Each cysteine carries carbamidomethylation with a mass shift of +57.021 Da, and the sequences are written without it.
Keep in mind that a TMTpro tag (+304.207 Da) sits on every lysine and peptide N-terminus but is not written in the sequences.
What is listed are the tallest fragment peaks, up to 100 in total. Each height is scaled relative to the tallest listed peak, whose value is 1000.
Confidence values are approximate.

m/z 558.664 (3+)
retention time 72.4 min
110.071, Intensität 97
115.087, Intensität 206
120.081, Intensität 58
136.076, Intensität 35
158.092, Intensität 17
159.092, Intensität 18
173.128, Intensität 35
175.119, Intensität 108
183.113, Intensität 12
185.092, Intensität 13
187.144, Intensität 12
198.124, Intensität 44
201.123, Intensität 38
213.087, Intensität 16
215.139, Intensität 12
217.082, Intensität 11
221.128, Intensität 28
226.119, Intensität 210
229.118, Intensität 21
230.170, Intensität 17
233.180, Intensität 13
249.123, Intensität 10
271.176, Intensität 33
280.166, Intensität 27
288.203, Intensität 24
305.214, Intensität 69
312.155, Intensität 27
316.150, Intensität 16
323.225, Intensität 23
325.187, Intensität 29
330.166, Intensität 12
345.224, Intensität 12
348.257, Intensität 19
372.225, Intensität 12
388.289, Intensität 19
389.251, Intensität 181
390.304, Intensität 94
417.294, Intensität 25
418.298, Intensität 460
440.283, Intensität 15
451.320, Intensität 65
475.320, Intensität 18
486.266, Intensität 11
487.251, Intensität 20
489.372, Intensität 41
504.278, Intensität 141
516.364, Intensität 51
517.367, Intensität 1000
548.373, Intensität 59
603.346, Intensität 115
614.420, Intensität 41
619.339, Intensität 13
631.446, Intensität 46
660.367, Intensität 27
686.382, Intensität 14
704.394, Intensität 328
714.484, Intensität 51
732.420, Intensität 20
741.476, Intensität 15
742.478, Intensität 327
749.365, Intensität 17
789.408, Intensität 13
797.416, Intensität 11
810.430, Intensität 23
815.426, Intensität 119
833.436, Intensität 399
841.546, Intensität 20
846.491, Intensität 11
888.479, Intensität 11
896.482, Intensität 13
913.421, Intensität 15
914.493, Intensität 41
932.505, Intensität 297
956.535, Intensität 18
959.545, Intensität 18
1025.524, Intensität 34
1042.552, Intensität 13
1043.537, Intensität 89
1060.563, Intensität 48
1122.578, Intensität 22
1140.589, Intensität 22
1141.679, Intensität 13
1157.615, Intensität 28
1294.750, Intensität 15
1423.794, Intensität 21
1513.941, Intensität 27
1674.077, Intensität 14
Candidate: IVPQVETVDTLR [99%]
Modifications: only the fixed ones
Elemental formula: C68[13C]7H129N17[15N]2O23
Calculated mass: 1672.9684 Da
Explained intensity: 79%
Cleavages seen: 11 of 11
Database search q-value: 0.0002
From protein: Mitogen-activated protein kinase kinase kinase 4 (Map3k4, A0A8I5ZUS1)
Stretches of unproven order: none
Annotated peaks: 517.367: b2; 418.298: b1; 833.436: y7; 704.394: y6; 742.478: b4; 932.505: y8; 226.119: int(PQ); 389.251: y3; 504.278: y4; 815.426: y7-H2O; 603.346: y5; 175.119: y1; 390.304: a1; 1043.537: y9-NH3; 305.214: intact tag; 714.484: a4; 1060.563: y9; 198.124: int(PQ-CO); 489.372: a2; 614.420: b3; 914.493: y8-H2O; 201.123: int(TV); 173.128: int(TV-CO); 271.176: y2-NH3; 325.187: int(VPQ); 1157.615: y10; 312.155: int(VET-H2O); 288.203: y2; 1140.589: y10-NH3; 229.118: int(VE); 841.546: b5; 487.251: y4-NH3; 158.092: y1-NH3; 316.150: int(TVD); 686.382: y6-H2O; 1042.552: y9-H2O; 183.113: int(TV-H2O); 187.144: int(TL-CO); 330.166: int(VET); 215.139: int(TL); 372.225: y3-NH3; 486.266: y4-H2O; 217.082: int(DT)

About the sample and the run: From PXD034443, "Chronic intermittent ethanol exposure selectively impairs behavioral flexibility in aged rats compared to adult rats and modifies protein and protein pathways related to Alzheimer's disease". This sample is of Rattus norvegicus origin. Experimental condition: material: hippocampus; time: aged (70 weeks old at start); tmt mix: ethanol gavage and water gavage rats; fraction: 1. Digestion was done with trypsin. Mass spectrometer: Q Exactive HF.